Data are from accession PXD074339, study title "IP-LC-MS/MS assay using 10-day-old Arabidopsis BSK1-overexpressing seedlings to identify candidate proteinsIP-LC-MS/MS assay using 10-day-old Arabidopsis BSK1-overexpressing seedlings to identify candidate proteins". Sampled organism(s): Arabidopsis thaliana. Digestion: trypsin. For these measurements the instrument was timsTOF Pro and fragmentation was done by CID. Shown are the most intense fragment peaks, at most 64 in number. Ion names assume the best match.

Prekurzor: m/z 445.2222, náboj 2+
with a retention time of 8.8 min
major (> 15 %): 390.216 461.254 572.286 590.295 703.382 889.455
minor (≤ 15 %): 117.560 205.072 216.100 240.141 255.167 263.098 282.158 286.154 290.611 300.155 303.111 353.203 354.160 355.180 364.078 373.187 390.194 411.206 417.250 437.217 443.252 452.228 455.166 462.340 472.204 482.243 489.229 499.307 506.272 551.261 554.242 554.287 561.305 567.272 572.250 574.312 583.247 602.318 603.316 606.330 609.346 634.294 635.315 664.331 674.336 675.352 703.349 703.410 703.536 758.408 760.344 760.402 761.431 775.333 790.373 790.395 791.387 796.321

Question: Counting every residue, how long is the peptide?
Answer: 8 amino acid residues.

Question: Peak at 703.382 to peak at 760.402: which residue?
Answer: Gap of 57.020 observed, consistent with residue mass 57.021 for glycine (G).

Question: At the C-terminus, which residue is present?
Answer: Arginine [R].

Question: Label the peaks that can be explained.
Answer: 390.216 = y3, 461.254 = y4, 590.295 = y5, 703.382 = y6, 760.402 = y7, 300.155 = b3, 286.154 = y2-NH3, 373.187 = y3-NH3, 572.286 = y5-H2O, 216.100 = internal-SQ

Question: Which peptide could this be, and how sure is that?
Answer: EGLEASQR, probability 0.99

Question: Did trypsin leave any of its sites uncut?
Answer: Count: 0.